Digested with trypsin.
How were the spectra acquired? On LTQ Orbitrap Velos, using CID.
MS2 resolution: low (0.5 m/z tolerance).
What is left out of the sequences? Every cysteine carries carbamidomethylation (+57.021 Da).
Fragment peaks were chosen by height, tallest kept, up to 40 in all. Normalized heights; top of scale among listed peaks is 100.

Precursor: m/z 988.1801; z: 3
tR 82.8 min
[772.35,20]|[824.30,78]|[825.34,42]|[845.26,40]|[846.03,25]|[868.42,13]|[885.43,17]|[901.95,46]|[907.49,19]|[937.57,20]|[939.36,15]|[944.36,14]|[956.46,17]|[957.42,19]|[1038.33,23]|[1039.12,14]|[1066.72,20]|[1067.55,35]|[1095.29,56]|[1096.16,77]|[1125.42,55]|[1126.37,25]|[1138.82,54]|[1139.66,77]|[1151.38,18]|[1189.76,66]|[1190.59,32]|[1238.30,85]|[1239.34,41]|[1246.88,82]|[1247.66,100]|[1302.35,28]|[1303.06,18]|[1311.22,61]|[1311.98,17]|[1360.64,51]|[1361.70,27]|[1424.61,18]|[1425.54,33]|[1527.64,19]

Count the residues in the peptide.
The peptide has 30 residues.

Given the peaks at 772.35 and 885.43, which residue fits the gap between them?
Gap 113.08: leucine or isoleucine (L/I), residue mass 113.08.

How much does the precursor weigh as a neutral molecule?
2961.518 Da; that is (m/z − 1.00728) times 3.

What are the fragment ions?
y8 = 772.35, y17²⁺ = 845.26, y9-NH3 = 868.42, y9 = 885.43, y18²⁺ = 901.95, y28³⁺ = 907.49, y19²⁺ = 937.57, y10 = 956.46, y25²⁺ = 1189.76, y27-H2O²⁺ = 1302.35, y27²⁺ = 1311.22, y28²⁺ = 1360.64, y29²⁺ = 1425.54, y16 = 1527.64

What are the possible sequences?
{"IEVQDTSGGTTALR[Label:13C(6)]PSASTQALSSSVSSSK[Label:2H(4)]": "99%"}

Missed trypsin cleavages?
Missed sites: 0.